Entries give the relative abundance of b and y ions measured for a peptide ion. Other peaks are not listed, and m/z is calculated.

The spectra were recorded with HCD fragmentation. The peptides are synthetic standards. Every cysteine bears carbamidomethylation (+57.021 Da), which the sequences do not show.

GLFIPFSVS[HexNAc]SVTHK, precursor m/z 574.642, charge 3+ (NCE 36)
147.113 Th / 50 y1
171.113 Th / 370 b2
284.172 Th / 140 y2
318.181 Th / 999 b3
385.219 Th / 250 y3
431.219 Th / 20 y6^2+
484.288 Th / 60 y4
571.320 Th / 130 y5
788.406 Th / 20 b13^2+
861.431 Th / 50 y6
1047.532 Th / 80 y8
1194.600 Th / 20 y9
1291.653 Th / 20 y10

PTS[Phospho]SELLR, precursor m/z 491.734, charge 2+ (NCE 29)
175.119 Th / 859 y1
199.108 Th / 649 b2
288.203 Th / 340 y2
366.106 Th / 300 b3
401.287 Th / 450 y3
530.330 Th / 370 y4
582.181 Th / 180 b5
617.362 Th / 999 y5
784.360 Th / 669 y6
885.408 Th / 460 y7

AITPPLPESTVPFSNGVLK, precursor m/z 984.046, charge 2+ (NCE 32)
147.113 Th / 60 y1
185.128 Th / 100 b2
260.197 Th / 120 y2
286.176 Th / 40 b3
359.265 Th / 10 y3
416.287 Th / 40 y4
480.282 Th / 30 b5
530.330 Th / 20 y5
593.366 Th / 40 b6
617.362 Th / 40 y6
687.867 Th / 60 y13^2+
744.409 Th / 10 y14^2+
792.935 Th / 20 y15^2+
841.462 Th / 999 y16^2+
861.483 Th / 340 y8
891.985 Th / 10 y17^2+
960.551 Th / 30 y9
1061.599 Th / 20 y10
1148.631 Th / 50 y11
1277.674 Th / 10 y12
1374.726 Th / 260 y13
1487.810 Th / 20 y14
1584.863 Th / 60 y15
1681.916 Th / 30 y16

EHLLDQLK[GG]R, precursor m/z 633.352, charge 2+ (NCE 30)
175.119 Th / 140 y1
267.109 Th / 859 b2
380.193 Th / 579 b3
417.257 Th / 100 y2
493.277 Th / 60 b4
500.301 Th / 20 y7^2+
530.341 Th / 90 y3
568.830 Th / 320 y8^2+
608.304 Th / 50 b5
658.399 Th / 340 y4
736.362 Th / 30 b6
773.426 Th / 699 y5
849.446 Th / 20 b7
886.510 Th / 999 y6
999.595 Th / 979 y7
1091.584 Th / 30 b8

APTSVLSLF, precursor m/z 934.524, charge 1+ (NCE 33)
166.086 Th / 46 y1
169.097 Th / 215 b2
270.145 Th / 522 b3
279.170 Th / 138 y2
357.177 Th / 492 b4
366.202 Th / 31 y3
456.245 Th / 999 b5
479.286 Th / 46 y4
569.329 Th / 584 b6
656.361 Th / 323 b7
769.445 Th / 92 b8
863.487 Th / 31 y8

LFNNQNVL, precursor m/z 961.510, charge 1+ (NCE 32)
261.160 Th / 719 b2
375.203 Th / 589 b3
473.272 Th / 110 y4
489.246 Th / 869 b4
617.304 Th / 999 b5
731.347 Th / 569 b6
830.416 Th / 559 b7

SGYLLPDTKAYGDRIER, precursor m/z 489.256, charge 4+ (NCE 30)
145.061 Th / 70 b2
175.119 Th / 30 y1
287.177 Th / 20 y4^2+
308.124 Th / 130 b3
403.551 Th / 130 y10^3+
421.208 Th / 30 b4
441.893 Th / 30 y11^3+
454.733 Th / 30 y7^2+
474.244 Th / 999 y12^3+
490.251 Th / 140 y8^2+
511.939 Th / 370 y13^3+
534.292 Th / 10 b5
549.634 Th / 60 y14^3+
554.299 Th / 40 y9^2+
573.347 Th / 10 y4
603.988 Th / 40 y15^3+
604.823 Th / 170 y10^2+
622.995 Th / 20 y16^3+
662.336 Th / 130 y11^2+
710.863 Th / 799 y12^2+
767.405 Th / 100 y13^2+
823.947 Th / 20 y14^2+

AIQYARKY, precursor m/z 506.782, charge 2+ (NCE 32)
182.081 Th / 50 y1
185.128 Th / 310 b2
269.161 Th / 10 y4^2+
310.176 Th / 40 y2
313.187 Th / 190 b3
350.692 Th / 20 y5^2+
414.722 Th / 370 y6^2+
466.277 Th / 70 y3
471.264 Th / 230 y7^2+
476.250 Th / 50 b4
537.314 Th / 300 y4
700.378 Th / 769 y5
703.389 Th / 40 b6
828.436 Th / 999 y6
831.484 Th / 30 b7

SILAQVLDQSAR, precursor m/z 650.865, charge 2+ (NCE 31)
175.119 Th / 110 y1
201.123 Th / 899 b2
246.156 Th / 60 y2
314.207 Th / 659 b3
333.188 Th / 130 y3
345.182 Th / 20 y6^2+
385.245 Th / 220 b4
458.746 Th / 70 y8^2+
461.247 Th / 330 y4
494.265 Th / 30 y9^2+
513.303 Th / 80 b5
550.807 Th / 50 y10^2+
576.274 Th / 500 y5
612.372 Th / 80 b6
689.358 Th / 999 y6
788.426 Th / 829 y7
916.485 Th / 669 y8
987.522 Th / 799 y9
1100.606 Th / 360 y10

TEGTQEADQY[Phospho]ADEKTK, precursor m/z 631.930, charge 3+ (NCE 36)
147.113 Th / 230 y1
231.098 Th / 999 b2
248.160 Th / 490 y2
288.119 Th / 220 b3
346.185 Th / 30 y6^2+
376.255 Th / 350 y3
389.167 Th / 60 b4
467.700 Th / 60 y7^2+
505.298 Th / 579 y4
531.729 Th / 90 y8^2+
589.242 Th / 190 y9^2+
620.325 Th / 410 y5
624.761 Th / 120 y10^2+
646.268 Th / 90 b6
689.282 Th / 60 y11^2+
691.362 Th / 669 y6
717.305 Th / 20 b7
803.835 Th / 20 y13^2+
832.332 Th / 130 b8
934.392 Th / 589 y7
1062.450 Th / 190 y8
1177.477 Th / 410 y9
1248.514 Th / 370 y10
1377.557 Th / 130 y11